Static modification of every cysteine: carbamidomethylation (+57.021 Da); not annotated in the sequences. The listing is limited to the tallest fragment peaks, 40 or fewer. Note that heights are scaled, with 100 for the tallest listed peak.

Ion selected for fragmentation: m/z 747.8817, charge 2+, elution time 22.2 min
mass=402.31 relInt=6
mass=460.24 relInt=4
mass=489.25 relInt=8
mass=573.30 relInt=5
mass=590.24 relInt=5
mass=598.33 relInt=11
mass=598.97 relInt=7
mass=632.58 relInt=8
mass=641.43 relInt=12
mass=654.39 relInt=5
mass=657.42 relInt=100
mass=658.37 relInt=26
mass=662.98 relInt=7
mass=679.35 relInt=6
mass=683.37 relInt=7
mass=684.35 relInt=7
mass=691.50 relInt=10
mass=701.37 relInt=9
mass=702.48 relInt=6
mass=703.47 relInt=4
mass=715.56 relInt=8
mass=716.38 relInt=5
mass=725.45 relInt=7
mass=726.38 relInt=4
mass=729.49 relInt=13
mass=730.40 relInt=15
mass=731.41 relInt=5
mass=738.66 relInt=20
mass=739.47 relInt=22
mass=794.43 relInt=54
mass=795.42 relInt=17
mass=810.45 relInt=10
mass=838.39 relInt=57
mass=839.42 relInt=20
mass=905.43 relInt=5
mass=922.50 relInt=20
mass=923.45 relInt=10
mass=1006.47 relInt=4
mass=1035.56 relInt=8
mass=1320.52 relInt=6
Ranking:
#1 LGECLQHPASGAVR: confident, 99%
Modifications: only the fixed ones; Formula: C62H103N21O20S; Theoretical neutral mass: 1493.7409 Da; Precursor mass error: +5.3 ppm; Matched intensity: 75%; Bond coverage: 10 of 13; Observed mass: 1493.749 Da; Order not fixed by the main ion series: P8-A9, G11-V13
Peak assignments:
657.42 y7
838.39 b7
794.43 y8
658.37 y7 iso1
738.66 precursor-H2O++
839.42 b7 iso1
922.50 y9
795.42 y8 iso1
598.33 y11++
810.45 a7
691.50 y13++
923.45 y9 iso1
701.37 b6
1035.56 y10
489.25 y5
683.37 b6-H2O
662.98 y12++
1320.52 b13
402.31 y4
573.30 b5
905.43 y9-NH3
1006.47 b9
460.24 b4

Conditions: Sample conditions: run type: standard; material: synthetic tryptic peptide pool. Which instrument and fragmentation? Orbitrap Fusion ETD and CID. Expect fragment mass errors of up to 0.5 m/z. These are synthetic peptides, not a digest.